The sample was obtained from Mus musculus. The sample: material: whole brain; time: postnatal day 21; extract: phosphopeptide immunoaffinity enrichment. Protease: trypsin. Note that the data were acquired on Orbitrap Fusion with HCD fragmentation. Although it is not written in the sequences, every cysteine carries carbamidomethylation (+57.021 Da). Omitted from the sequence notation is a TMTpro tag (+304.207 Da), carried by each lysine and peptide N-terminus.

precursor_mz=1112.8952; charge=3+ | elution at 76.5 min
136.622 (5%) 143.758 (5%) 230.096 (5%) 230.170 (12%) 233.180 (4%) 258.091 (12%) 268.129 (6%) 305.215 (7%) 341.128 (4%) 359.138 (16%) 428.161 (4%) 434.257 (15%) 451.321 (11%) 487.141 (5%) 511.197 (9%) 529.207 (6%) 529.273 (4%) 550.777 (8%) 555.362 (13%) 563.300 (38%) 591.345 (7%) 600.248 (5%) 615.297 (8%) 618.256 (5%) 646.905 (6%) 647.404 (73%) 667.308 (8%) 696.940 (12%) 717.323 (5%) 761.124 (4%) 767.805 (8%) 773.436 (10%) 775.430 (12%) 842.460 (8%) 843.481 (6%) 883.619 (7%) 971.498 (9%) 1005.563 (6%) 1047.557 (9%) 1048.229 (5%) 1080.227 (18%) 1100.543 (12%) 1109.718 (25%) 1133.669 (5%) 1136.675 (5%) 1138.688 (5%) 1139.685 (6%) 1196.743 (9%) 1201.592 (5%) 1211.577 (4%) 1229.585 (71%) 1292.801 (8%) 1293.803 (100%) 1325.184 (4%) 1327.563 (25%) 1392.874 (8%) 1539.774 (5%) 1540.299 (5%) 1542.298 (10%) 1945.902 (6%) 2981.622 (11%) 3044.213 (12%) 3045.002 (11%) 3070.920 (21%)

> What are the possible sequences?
{"EEPLS(+79.97)EEEPCTSTAVPSPEKK": 0.99}

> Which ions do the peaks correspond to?
| m/z | ion |
|---|---|
| 230.096 | PC-CO internal |
| 258.091 | PC internal |
| 305.215 | intact tag |
| 341.128 | PCT-H2O internal |
| 359.138 | PCT internal |
| 434.257 | b(1) |
| 451.321 | y(1) |
| 555.362 | y(4)^2 |
| 563.300 | b(2) |
| 618.256 | PCTSTA internal |
| 647.404 | y(6)^2 |
| 696.940 | y(7)^2 |
| 773.436 | b(4) |
| 842.460 | b(5)-H3PO4 |
| 883.619 | y(2) |
| 971.498 | b(6)-H3PO4 |
| 1005.563 | y(13)^2 |
| 1100.543 | b(7)-H3PO4 |
| 1109.718 | y(4) |
| 1196.743 | y(5) |
| 1229.585 | b(8)-H3PO4 |
| 1293.803 | y(6) |
| 1327.563 | b(8) |
| 1392.874 | y(7) |
| 1945.902 | b(15)-H3PO4 |

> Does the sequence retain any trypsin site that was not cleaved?
Yes: after K20 (1 in all).

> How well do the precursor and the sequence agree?
The calculated value is m/z 1112.8961, and the resulting error is -0.8 ppm.

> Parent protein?
Nucleolar protein 58 (Nop58, Q6DFW4), residues 505 to 525.

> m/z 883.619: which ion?
The ion observed at m/z 883.619 is y(2). It represents the last 2 residues (KK), charge 1+.